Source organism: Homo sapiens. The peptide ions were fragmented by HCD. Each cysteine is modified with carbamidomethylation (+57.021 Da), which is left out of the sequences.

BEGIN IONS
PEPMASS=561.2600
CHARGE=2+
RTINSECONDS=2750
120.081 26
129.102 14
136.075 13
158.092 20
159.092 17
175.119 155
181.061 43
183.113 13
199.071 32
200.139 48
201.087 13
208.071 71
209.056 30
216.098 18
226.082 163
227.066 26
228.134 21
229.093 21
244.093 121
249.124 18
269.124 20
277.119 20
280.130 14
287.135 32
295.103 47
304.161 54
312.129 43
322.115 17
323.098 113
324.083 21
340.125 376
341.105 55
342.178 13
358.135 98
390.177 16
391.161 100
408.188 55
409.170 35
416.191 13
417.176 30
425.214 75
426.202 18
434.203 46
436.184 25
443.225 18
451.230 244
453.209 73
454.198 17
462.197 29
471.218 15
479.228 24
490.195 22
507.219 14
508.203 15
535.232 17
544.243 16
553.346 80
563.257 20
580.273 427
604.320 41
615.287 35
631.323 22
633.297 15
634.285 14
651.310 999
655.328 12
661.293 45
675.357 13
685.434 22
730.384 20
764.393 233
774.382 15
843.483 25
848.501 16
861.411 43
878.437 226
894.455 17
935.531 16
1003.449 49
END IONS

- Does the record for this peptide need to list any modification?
  No, nothing to report.

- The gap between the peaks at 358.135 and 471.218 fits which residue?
  The peaks are 113.083 apart, matching leucine or isoleucine (L/I) with residue mass 113.084.

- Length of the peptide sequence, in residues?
  Length: 9 residues.

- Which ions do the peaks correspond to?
  651.310 = y5 | 580.273 = y4 | 340.125 = b3-H2O | 451.230 = y3 | 764.393 = y6 | 878.437 = y7 | 226.082 = b2-H2O | 175.119 = y1 | 244.093 = b2 | 358.135 = b3 | 453.209 = b4-H2O | 341.105 = b3-NH3 | 304.161 = y2 | 200.139 = internal NL-CO | 434.203 = y3-NH3 | 861.411 = y7-NH3 | 287.135 = y2-NH3 | 120.081 = imm F | 227.066 = b2-NH3 | 229.093 = internal NN | 228.134 = internal NL | 277.119 = internal EF | 158.092 = y1-NH3 | 443.225 = a4 | 216.098 = a2 | 249.124 = internal EF-CO | 454.198 = b4-NH3 | 633.297 = y5-H2O | 471.218 = b4 | 634.285 = y5-NH3 | 342.178 = internal NNL | 201.087 = internal AE

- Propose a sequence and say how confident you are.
    ENNLAEFER (90%)

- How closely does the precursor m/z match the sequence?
  From the calculated m/z, 561.2647, an error of -8.4 ppm follows.

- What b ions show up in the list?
  b2, b3 and b4.

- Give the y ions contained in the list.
  y1, y2, y3, y4, y5, y6 and y7.

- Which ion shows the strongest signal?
  The m/z 651.310 peak is y5, meaning the last 5 residues (AEFER), charge 1+.